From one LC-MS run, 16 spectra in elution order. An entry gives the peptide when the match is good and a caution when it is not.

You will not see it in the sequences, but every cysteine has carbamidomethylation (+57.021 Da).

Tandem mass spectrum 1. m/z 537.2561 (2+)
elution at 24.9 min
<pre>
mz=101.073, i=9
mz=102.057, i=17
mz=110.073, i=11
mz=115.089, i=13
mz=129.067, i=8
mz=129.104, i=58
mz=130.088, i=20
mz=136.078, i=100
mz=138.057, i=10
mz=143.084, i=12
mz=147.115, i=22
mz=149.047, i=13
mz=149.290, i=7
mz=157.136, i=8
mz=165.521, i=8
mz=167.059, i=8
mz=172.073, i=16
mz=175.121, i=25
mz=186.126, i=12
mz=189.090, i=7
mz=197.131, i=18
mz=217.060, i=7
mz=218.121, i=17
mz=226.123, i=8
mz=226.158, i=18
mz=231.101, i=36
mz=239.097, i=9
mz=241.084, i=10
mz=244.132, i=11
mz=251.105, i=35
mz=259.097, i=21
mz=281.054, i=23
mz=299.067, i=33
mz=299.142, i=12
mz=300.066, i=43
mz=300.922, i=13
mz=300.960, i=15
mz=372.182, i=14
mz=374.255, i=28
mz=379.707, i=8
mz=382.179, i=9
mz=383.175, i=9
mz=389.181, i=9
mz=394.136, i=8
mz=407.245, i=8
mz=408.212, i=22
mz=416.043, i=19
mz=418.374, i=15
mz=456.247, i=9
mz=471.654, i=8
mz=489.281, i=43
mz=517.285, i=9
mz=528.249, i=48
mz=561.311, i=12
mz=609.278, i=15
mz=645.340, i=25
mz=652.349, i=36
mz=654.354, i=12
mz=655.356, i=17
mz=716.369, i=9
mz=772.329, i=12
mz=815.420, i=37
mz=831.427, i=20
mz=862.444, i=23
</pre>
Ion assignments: [(175.121, "y1 +R"), (374.255, "y3 +AK"), (489.281, "y4 +D"), (652.349, "y5 +Y"), (815.420, "y6 +Y"), (408.212, "y6^2"), (259.097, "b2 +EE"), (241.084, "b2-18"), (102.057, "a1"), (231.101, "a2"), (528.249, "precursor-18^2"), (136.078, "Imm-Y")]
Assignment: EEYYDAKR
ID confidence: 0.80

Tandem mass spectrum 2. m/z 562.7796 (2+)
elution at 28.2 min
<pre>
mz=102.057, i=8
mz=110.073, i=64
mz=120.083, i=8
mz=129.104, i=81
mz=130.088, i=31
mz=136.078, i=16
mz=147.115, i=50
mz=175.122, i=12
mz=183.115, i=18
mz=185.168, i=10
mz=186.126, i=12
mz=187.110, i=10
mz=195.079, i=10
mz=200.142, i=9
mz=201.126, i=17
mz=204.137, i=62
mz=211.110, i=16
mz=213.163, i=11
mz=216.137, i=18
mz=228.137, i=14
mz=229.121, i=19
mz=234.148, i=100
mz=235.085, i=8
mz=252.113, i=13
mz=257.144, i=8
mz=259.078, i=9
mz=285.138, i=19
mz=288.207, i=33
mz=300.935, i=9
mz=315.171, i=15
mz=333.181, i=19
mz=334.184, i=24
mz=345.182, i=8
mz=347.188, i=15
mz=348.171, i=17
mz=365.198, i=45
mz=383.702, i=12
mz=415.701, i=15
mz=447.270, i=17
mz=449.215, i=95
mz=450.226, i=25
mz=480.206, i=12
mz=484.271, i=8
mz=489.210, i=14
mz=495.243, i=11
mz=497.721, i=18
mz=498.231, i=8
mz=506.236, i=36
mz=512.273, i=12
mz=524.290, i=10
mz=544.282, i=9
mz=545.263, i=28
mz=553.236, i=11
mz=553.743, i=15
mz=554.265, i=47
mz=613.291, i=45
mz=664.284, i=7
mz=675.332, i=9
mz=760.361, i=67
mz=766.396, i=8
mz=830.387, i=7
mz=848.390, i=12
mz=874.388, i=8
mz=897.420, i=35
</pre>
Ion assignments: no ion series assigned
Assignment: none found

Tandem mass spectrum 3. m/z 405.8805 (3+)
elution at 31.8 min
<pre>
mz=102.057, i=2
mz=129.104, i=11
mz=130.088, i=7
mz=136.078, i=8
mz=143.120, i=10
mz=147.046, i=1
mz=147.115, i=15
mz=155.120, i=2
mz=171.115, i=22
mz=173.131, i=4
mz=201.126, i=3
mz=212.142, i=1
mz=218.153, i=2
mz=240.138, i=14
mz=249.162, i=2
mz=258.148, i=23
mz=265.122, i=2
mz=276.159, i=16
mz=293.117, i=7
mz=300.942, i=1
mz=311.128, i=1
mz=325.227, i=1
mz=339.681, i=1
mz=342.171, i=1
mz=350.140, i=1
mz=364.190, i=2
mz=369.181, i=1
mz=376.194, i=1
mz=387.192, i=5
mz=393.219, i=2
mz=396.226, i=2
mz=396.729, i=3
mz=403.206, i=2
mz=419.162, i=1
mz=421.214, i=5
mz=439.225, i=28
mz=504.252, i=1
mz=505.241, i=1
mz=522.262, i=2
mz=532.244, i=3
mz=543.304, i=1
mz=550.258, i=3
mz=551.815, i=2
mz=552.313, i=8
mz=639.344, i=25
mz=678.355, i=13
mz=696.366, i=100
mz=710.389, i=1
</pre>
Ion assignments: no ion series assigned
Assignment: no reliable match

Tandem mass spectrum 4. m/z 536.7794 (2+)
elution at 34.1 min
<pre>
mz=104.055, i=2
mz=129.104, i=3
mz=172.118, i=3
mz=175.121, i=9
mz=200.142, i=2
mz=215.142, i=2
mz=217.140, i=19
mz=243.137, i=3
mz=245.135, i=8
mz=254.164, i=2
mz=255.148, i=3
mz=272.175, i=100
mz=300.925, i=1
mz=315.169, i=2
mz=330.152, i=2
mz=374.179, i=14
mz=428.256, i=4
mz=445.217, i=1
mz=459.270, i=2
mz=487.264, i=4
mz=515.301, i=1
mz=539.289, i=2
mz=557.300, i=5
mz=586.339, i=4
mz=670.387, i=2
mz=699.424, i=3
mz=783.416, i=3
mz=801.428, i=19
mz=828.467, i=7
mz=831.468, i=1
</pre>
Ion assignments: no ion series assigned
Assignment: no reliable match

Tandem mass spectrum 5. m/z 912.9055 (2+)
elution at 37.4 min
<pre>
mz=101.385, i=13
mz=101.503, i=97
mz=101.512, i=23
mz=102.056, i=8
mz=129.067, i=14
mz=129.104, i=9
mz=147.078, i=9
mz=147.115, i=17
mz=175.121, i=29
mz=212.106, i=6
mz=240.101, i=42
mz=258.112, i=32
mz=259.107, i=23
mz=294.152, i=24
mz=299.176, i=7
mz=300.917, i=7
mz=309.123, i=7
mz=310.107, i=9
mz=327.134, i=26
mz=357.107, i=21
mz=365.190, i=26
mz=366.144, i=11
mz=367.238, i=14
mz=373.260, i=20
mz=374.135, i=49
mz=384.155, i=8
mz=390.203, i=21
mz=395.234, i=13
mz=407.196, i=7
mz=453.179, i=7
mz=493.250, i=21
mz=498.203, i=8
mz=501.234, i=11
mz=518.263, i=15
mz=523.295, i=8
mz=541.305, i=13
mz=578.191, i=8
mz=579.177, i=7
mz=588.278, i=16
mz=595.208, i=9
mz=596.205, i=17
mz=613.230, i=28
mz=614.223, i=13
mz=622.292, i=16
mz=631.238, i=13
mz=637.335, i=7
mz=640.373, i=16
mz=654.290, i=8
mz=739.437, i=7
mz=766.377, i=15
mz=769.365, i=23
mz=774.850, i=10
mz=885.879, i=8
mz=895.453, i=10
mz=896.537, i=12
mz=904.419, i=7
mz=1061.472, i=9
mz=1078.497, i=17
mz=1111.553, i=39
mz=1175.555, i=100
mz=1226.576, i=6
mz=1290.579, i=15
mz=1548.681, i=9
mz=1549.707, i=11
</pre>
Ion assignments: no ion series assigned
Assignment: unidentified

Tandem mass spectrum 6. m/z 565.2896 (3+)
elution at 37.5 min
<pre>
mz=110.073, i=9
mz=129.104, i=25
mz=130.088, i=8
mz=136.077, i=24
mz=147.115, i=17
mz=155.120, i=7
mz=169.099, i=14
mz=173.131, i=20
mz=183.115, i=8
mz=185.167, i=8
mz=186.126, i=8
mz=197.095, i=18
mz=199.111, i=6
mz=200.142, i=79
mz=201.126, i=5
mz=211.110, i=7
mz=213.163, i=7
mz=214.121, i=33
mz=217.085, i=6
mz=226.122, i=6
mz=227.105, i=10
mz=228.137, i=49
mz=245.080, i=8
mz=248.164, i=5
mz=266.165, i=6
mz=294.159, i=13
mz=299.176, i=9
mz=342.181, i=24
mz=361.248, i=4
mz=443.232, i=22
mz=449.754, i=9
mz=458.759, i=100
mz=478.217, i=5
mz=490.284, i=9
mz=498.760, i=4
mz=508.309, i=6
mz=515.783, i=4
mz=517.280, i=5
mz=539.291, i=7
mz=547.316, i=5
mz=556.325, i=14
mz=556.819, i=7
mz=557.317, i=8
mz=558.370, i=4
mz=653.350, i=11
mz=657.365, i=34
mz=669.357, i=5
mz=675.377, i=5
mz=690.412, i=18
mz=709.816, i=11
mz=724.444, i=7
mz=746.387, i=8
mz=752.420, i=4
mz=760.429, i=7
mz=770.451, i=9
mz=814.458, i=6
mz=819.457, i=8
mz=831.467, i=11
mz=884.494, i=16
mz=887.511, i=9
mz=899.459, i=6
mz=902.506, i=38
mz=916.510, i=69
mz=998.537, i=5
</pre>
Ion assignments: no ion series assigned
Assignment: no reliable match

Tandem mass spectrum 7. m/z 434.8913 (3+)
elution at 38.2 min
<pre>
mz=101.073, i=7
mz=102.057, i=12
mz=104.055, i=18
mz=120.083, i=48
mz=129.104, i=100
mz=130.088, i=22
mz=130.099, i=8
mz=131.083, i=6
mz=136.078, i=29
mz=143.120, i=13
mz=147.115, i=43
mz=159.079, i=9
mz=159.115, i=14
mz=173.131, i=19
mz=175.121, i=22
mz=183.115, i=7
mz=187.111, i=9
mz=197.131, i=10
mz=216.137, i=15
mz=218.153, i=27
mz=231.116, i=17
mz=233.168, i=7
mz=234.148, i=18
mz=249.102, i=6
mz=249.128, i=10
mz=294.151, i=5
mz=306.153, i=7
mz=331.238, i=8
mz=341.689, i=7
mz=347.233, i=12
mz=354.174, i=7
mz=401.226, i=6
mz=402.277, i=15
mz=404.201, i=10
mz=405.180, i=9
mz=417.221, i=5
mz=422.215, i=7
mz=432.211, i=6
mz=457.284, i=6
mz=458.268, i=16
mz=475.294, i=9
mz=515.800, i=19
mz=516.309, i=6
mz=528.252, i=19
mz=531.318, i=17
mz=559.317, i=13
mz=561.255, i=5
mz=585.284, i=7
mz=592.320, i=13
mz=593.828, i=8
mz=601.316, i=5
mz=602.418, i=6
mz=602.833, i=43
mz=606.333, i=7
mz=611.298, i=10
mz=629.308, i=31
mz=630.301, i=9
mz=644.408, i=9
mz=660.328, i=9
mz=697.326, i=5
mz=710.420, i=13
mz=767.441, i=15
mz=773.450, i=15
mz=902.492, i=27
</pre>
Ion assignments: no ion series assigned
Assignment: unknown

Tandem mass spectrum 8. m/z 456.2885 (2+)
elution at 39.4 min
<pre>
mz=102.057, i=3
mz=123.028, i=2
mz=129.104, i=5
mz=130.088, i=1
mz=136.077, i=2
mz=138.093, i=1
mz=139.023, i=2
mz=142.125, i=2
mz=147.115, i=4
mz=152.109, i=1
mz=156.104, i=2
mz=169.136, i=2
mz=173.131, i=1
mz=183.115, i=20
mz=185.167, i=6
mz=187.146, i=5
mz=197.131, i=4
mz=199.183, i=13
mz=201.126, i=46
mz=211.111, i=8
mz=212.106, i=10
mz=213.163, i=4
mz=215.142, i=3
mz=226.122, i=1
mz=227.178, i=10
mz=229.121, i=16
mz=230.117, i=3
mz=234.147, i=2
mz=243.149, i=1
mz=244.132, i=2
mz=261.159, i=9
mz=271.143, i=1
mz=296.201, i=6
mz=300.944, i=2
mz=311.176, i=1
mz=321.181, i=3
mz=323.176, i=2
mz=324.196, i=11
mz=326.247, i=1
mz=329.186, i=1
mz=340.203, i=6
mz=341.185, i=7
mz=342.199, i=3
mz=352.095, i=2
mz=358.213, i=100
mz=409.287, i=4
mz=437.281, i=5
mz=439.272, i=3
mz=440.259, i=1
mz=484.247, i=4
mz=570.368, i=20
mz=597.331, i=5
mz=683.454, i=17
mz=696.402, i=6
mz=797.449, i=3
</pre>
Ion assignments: [(147.115, "y1 +K"), (261.159, "y2 +N"), (358.213, "y3 +P"), (570.368, "y5 +IV"), (683.454, "y6 +I"), (229.121, "b2 +EV"), (129.104, "y1-18"), (130.088, "y1-17"), (243.149, "y2-18"), (244.132, "y2-17"), (340.203, "y3-18"), (341.185, "y3-17"), (439.272, "y4-18"), (440.259, "y4-17"), (211.111, "b2-18"), (324.196, "b3-18"), (437.281, "b4-18"), (102.057, "a1"), (201.126, "a2"), (169.136, "VP-28 internal"), (185.167, "VI-28 internal"), (197.131, "VP internal"), (199.183, "II-28 internal"), (212.106, "PN internal"), (213.163, "VI internal"), (227.178, "II internal"), (311.176, "VPN internal"), (326.247, "VII internal")]
Assignment: EVIIVPNK
ID confidence: 0.90
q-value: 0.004
Protein: Peptidoglycan binding domain protein (BN424_mp0035, A0A1Z5AWZ2)
Residues whose order the peaks leave open: E1-V2, I4-V5

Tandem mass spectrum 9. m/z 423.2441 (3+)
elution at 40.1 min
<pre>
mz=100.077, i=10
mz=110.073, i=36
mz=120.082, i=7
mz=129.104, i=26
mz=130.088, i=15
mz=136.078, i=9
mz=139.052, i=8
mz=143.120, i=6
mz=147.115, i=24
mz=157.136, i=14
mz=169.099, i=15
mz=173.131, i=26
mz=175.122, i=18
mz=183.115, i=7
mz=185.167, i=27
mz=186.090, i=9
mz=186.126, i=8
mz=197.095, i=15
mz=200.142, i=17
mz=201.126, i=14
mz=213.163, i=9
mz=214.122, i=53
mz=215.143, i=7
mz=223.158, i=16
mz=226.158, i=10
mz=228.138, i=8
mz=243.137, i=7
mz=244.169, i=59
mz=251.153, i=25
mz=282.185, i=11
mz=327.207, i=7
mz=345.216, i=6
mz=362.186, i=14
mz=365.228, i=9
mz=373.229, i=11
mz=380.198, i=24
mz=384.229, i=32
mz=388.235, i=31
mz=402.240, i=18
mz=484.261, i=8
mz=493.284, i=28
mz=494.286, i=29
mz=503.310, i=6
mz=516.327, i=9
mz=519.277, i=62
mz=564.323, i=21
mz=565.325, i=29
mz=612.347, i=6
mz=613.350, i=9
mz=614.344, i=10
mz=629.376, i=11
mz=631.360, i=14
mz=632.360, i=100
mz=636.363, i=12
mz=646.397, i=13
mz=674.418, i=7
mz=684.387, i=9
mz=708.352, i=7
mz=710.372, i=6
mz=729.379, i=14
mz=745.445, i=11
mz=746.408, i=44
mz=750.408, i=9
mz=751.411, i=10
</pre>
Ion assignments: no ion series assigned
Assignment: unidentified

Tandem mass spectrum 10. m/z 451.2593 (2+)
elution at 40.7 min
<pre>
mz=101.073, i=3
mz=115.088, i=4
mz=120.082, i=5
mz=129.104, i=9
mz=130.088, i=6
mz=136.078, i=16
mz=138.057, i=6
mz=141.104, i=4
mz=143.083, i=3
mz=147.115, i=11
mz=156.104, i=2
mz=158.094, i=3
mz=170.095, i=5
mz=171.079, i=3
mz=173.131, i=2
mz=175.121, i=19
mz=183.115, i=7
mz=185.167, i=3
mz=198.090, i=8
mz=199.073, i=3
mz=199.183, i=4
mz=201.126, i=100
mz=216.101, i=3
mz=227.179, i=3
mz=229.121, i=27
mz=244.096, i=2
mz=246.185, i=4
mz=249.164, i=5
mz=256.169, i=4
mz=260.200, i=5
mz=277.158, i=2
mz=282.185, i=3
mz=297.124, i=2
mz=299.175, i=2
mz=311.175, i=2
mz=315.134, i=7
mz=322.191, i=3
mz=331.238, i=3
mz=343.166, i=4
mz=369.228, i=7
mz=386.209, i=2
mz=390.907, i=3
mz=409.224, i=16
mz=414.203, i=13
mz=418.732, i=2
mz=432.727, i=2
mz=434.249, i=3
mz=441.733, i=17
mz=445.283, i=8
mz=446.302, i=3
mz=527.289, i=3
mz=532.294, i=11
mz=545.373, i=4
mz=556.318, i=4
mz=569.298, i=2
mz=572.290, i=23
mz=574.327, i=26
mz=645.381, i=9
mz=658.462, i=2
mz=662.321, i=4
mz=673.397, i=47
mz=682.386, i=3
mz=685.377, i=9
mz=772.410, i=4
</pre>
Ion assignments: [(147.115, "y1 +K"), (260.200, "y2 +I"), (331.238, "y3 +A"), (445.283, "y4 +N"), (574.327, "y5 +E"), (673.397, "y6 +V"), (229.121, "b2 +DL"), (129.104, "y1-18"), (130.088, "y1-17"), (556.318, "y5-18"), (201.126, "a2"), (244.096, "EN internal"), (297.124, "ENA-18 internal"), (299.175, "NAI internal"), (315.134, "ENA internal"), (343.166, "VEN internal"), (414.203, "VENA internal")]
Assignment: DLVENAIK
ID confidence: 0.95
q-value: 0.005
Protein: ATP-dependent protease ATPase subunit HslU (hslU, A0AAW9K418)
Residues whose order the peaks leave open: D1-L2
Likely interfering peptide: QSIYSFR [z=2] - y1 175.121, b2 216.101, y2 322.191, y3 409.224, y4 572.290, y5 685.377, y6 772.410

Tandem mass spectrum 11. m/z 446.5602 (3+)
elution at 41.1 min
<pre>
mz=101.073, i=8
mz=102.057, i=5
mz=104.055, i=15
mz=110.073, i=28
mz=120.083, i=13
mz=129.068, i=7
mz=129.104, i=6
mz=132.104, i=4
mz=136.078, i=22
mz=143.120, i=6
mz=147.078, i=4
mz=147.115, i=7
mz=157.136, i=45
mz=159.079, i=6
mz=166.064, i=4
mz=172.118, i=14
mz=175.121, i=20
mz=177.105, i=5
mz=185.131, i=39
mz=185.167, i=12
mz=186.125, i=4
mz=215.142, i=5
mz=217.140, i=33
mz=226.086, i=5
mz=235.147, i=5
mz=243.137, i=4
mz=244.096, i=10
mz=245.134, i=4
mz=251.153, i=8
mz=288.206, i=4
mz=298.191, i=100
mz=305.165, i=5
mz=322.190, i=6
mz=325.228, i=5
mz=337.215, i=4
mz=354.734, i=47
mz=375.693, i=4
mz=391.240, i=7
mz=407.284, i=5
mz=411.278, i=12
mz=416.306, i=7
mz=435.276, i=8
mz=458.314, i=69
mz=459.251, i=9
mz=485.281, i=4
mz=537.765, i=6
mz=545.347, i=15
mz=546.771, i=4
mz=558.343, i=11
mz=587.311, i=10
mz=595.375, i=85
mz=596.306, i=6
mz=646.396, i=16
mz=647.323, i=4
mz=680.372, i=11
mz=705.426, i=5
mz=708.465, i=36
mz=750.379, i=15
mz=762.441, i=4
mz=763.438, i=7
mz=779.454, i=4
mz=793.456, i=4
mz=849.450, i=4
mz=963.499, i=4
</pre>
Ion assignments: no ion series assigned
Assignment: no peptide assigned

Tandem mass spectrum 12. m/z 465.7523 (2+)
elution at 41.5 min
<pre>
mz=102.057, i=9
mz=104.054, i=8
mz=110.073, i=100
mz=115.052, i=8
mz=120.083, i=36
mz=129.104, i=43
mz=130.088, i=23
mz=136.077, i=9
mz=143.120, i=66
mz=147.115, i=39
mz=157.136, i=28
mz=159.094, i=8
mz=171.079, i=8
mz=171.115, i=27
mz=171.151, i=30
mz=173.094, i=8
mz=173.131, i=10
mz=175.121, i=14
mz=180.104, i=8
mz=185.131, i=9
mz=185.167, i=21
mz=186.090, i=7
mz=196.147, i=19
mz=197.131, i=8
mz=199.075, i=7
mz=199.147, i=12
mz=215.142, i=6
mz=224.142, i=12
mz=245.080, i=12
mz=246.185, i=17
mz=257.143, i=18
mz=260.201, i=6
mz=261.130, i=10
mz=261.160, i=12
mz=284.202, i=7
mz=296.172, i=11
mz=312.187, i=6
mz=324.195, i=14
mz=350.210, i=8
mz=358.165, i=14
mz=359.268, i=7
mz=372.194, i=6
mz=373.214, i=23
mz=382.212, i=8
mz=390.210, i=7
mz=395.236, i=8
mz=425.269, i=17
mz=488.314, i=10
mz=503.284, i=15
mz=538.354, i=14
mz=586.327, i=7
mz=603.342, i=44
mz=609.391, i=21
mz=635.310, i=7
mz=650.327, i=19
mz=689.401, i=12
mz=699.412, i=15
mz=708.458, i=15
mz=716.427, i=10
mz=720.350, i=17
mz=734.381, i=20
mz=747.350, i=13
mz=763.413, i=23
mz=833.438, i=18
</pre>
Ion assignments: no ion series assigned
Assignment: none found

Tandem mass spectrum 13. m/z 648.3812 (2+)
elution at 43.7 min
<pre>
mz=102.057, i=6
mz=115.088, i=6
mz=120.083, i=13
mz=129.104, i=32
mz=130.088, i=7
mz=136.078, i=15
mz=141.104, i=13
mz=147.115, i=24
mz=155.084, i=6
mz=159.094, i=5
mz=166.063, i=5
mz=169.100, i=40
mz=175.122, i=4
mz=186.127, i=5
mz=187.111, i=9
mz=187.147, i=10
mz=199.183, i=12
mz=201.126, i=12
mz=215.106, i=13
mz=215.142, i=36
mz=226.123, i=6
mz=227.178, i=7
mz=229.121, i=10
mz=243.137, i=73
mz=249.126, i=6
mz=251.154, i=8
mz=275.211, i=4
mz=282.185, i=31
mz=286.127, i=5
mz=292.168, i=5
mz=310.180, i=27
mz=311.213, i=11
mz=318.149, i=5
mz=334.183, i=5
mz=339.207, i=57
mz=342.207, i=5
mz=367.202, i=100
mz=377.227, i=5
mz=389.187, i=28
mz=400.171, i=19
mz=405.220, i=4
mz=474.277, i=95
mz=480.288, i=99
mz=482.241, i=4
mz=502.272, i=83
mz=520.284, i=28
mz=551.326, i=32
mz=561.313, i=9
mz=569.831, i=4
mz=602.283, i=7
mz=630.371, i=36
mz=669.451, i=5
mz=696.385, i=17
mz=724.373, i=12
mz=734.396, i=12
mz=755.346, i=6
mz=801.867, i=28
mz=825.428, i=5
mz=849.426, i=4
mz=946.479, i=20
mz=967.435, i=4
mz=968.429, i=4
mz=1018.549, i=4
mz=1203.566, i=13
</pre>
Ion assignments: no ion series assigned
Assignment: no reliable match

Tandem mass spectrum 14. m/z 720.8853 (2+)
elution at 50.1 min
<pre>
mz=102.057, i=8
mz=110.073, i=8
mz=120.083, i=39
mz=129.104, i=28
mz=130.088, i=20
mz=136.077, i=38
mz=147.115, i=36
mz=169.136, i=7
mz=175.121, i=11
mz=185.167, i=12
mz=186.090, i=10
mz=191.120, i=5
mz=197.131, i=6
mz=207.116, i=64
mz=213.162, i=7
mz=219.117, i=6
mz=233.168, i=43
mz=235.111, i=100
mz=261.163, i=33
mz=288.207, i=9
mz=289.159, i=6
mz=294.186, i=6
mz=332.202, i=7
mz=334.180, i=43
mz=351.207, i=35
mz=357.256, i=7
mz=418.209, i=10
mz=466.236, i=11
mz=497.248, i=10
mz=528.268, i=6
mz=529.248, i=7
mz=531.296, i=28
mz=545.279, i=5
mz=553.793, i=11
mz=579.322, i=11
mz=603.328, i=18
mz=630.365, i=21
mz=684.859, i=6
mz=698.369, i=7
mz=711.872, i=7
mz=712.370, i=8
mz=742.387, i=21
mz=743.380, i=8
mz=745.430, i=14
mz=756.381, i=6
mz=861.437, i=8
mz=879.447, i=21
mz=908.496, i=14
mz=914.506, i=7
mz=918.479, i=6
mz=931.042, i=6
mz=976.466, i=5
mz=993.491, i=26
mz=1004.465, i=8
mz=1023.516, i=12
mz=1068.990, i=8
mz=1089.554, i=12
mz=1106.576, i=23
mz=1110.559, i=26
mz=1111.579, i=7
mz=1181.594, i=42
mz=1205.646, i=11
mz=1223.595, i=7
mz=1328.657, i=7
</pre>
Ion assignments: no ion series assigned
Assignment: unassigned

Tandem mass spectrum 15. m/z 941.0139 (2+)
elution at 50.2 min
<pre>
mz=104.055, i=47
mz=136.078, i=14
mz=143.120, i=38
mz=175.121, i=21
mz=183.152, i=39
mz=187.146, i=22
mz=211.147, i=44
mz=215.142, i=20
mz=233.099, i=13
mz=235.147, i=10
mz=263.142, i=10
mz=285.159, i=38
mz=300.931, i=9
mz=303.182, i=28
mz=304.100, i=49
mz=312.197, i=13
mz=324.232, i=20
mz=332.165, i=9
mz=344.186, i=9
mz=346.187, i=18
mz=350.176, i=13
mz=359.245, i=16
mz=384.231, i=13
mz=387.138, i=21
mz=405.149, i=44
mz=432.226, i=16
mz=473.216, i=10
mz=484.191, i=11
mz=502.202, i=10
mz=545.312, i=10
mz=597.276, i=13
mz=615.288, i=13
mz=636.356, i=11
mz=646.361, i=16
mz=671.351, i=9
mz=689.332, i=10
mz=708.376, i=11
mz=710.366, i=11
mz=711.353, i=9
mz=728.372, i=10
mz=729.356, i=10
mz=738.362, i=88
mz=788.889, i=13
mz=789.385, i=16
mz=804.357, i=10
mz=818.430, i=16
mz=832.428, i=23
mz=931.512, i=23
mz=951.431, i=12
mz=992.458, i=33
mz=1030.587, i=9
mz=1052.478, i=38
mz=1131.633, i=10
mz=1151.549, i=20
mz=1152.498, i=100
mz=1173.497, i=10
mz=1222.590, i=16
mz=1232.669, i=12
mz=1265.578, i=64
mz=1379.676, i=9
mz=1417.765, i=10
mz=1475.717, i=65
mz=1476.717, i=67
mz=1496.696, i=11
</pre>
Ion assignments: no ion series assigned
Assignment: none found

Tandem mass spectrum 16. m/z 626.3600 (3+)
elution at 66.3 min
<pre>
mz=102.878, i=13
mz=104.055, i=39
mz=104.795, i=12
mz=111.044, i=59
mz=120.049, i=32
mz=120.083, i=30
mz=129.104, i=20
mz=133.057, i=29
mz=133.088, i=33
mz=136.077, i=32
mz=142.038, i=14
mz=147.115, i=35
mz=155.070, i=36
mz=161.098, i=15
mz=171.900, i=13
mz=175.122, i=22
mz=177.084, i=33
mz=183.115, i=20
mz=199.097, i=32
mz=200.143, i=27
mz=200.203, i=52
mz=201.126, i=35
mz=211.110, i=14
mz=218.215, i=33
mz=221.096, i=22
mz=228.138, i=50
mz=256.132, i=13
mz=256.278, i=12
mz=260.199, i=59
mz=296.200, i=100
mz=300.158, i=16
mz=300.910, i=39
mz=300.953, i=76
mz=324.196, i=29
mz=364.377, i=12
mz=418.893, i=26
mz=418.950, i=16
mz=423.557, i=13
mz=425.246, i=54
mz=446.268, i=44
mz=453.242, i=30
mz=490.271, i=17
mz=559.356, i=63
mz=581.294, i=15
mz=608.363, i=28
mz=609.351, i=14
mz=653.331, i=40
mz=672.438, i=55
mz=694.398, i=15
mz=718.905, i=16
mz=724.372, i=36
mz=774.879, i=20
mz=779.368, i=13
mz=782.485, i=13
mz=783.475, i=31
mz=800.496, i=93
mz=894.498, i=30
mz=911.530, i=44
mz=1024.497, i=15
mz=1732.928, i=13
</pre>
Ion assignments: no ion series assigned
Assignment: unknown

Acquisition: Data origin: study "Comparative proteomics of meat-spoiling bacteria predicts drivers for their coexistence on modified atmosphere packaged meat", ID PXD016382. Recorded for this sample: material: bacterial cells; medium: meat simulation medium; time: exponential growth phase. Protease: trypsin. Acquired on Q Exactive HF-X with HCD.